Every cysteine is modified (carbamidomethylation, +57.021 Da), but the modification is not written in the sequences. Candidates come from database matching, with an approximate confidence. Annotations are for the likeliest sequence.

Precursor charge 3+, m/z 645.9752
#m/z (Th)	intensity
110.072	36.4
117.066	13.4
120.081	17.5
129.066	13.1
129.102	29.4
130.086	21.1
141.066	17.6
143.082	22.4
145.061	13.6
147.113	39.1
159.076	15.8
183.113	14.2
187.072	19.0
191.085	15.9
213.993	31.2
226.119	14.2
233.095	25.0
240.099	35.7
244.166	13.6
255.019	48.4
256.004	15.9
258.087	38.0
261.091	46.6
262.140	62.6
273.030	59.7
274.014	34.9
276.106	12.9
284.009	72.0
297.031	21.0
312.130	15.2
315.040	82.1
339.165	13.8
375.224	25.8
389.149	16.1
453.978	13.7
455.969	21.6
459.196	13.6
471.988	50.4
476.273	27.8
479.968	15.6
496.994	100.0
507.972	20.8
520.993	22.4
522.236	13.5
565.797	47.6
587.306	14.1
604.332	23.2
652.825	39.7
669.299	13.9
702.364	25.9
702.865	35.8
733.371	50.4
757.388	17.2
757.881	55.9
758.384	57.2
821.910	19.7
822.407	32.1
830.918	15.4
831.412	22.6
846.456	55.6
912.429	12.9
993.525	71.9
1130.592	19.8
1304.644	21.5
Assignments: 147.113 = y1, 262.140 = y2, 375.224 = y3, 476.273 = y4, 604.332 = y5, 733.371 = y6, 846.456 = y7, 993.525 = y8, 1130.592 = y9, 565.797 = y9++, 1304.644 = y11, 652.825 = y11++, 702.364 = y12++, 830.918 = y14++, 145.061 = b2, 276.106 = b3, 129.102 = y1-H2O, 130.086 = y1-NH3, 587.306 = y5-NH3, 757.388 = y13-H2O++, 757.881 = y13-NH3++, 821.910 = y14-H2O++, 822.407 = y14-NH3++, 258.087 = b3-H2O, 117.066 = a2, 233.095 = internal-ME-CO, 261.091 = internal-ME, 312.130 = internal-SSH, 389.149 = internal-MEQ, 459.196 = internal-SSHF, 110.072 = imm H, 120.081 = imm F, 702.865 = y12++ isotope, 758.384 = y13-NH3++ isotope
Best match: GSMEQVSSHFLEQTLDK - 99%
Calculated monoisotopic mass: 1934.9044 Da | Precursor error: -0.3 ppm | Bond coverage: 13 of 16 | Protein match: Integrator complex subunit 4 (INTS4, Q96HW7) | Location: 307-323 | Precursor neutral mass: 1934.904 Da | Residues the ladder does not order: G1-S2, E4-Q5

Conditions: organism=Homo sapiens. Fragmentation mode: HCD.